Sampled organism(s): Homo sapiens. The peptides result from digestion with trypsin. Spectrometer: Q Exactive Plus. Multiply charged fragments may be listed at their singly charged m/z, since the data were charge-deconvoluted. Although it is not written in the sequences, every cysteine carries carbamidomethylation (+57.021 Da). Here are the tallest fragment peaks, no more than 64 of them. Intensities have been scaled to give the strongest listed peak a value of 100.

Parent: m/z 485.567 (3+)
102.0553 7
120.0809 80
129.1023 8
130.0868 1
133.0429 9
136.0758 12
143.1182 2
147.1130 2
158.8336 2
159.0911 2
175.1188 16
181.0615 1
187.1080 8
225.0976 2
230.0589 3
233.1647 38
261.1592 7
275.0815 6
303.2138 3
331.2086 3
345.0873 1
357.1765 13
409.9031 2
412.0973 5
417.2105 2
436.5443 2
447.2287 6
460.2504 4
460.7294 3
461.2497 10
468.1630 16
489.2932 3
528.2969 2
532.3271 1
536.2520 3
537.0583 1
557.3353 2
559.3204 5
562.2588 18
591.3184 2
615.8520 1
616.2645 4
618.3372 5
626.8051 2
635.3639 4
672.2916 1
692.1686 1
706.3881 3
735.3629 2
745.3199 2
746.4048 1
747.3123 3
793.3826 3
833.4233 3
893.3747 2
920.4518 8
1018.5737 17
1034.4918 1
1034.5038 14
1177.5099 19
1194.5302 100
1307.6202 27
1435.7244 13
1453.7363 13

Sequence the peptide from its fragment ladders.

The precursor is at m/z 485.567, its charge is 3+, and its neutral mass is 1453.679 Da.

Series: y; read from: C-terminus; start: water plus a proton (19.018):
y1 175.1188: +156.1010 = R
y2 303.2138: +128.0950 = K
y3 489.2932: +186.0794 = W
y4 618.3372: +129.0440 = E
y5 746.4048: +128.0676 = Q
y6 833.4233: +87.0185 = S
y7 920.4518: +87.0285 = S
y8 1034.5038: +114.0520 = N
y9 1194.5302: +160.0264 = C(+57.02)
y10 1307.6202: +113.0900 = L/I
From the final y ion to the full peptide (MH+): 147.07 = F

It matches FLCNSSQEWKR, which is 1453.677 Da by calculation. The steps do not tell L from I, so the letters chosen there are not shown by the ladders.

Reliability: 99%
Ion assignments: 1194.53 [y9]; 120.08 [Imm-F]; 233.16 [a2]; 1307.62 [y10]; 1177.51 [y9-NH3]; 175.12 [y1]; 1034.50 [y8]; 133.04 [Imm-C(cam)]; 920.45 [y7]; 261.16 [b2]; 102.06 [Imm-E]; 275.08 [int(CN)]; 618.34 [y4]; 460.73 [y7(2+)]; 489.29 [y3]; 833.42 [y6]; 303.21 [y2]; 159.09 [Imm-W]; 436.54 [y10(3+)]; 417.21 [y6(2+)]; 746.40 [y5]